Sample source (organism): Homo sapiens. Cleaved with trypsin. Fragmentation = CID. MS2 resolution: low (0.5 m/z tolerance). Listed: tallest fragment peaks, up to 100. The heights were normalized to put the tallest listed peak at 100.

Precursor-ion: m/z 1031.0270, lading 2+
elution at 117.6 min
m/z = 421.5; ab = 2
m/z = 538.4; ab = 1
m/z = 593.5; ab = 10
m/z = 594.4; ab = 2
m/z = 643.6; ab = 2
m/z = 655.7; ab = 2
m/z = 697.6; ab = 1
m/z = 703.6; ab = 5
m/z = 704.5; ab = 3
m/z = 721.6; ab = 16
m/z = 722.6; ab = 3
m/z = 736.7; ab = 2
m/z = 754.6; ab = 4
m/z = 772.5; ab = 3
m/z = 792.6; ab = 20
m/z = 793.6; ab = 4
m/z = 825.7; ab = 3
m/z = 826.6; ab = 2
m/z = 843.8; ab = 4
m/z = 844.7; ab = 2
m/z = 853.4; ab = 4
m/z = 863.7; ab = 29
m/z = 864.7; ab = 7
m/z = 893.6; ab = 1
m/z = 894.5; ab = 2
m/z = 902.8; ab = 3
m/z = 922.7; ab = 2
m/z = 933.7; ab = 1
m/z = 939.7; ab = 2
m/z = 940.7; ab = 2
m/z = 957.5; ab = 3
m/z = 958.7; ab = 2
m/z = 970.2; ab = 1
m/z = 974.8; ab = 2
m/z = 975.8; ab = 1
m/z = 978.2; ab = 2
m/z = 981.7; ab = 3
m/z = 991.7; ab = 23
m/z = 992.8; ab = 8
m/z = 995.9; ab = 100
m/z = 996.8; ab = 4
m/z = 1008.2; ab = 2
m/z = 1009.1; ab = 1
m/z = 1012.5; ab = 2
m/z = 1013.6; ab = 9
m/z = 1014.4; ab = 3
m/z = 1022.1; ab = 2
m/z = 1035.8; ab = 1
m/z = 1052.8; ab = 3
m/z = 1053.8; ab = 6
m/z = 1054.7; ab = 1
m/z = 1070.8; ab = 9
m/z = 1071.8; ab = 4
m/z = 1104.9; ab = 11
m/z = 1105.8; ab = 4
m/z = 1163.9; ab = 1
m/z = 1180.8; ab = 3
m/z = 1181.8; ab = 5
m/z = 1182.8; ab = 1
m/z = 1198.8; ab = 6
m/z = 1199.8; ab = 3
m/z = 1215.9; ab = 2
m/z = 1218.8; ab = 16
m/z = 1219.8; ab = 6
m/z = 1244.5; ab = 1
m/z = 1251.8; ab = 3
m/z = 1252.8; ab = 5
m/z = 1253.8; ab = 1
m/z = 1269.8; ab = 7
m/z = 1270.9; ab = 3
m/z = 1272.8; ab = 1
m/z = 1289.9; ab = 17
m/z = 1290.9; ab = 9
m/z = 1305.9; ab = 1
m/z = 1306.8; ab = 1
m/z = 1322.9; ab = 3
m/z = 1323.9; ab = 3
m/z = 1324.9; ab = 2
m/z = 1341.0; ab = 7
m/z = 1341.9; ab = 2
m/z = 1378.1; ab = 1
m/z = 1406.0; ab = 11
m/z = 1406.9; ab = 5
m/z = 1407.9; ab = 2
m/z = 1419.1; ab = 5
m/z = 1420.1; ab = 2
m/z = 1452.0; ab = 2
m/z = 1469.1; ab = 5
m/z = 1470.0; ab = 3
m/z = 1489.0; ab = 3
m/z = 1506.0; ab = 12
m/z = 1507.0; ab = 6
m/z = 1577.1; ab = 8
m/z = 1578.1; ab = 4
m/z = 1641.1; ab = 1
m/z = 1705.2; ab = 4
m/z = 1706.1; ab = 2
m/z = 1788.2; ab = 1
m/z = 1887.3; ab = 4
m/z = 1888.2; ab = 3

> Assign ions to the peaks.
  421.5 y3+ +FVR
  593.5 y4+ +D(+57.02)
  721.6 y5+ +Q
  792.6 y6+ +A
  863.7 y7+ +A
  991.7 y8+ +Q
  1104.9 y9+ +L
  1218.8 y10+ +N
  1289.9 y11+ +A
  1506.0 y13+ +SE
  1577.1 y14+ +A
  902.8 y16++ +VQ
  772.5 b8+
  1070.8 b11+ +ANL
  1198.8 b12+ +Q
  1269.8 b13+ +A
  1341.0 b14+ +A
  703.6 y5-H2O+
  1489.0 y13-NH3+
  754.6 b8-H2O+
  825.7 b9-H2O+
  940.7 b10-NH3+
  1052.8 b11-H2O+
  1053.8 b11-NH3+
  1180.8 b12-H2O+
  1181.8 b12-NH3+
  1251.8 b13-H2O+
  1252.8 b13-NH3+
  1322.9 b14-H2O+
  1323.9 b14-NH3+
  594.4 y4+ isotope
  722.6 y5+ isotope
  793.6 y6+ isotope
  864.7 y7+ isotope
  992.8 y8+ isotope
  1054.7 b11-NH3+ isotope
  1071.8 b11+ isotope
  1105.8 y9+ isotope
  1182.8 b12-NH3+ isotope
  1199.8 b12+ isotope
  1219.8 y10+ isotope
  1253.8 b13-NH3+ isotope
  1270.9 b13+ isotope
  1290.9 y11+ isotope
  1324.9 b14-NH3+ isotope
  1341.9 b14+ isotope
  1507.0 y13+ isotope
  1578.1 y14+ isotope

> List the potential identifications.
GSLVQASEANLQAAQD(+57.02)FVR
ID confidence: 90%

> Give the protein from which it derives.
Inter-alpha-trypsin inhibitor heavy chain H1 (ITIH1, P19827), residues 342 to 360.

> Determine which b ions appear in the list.
b8, b11, b12, b13 and b14.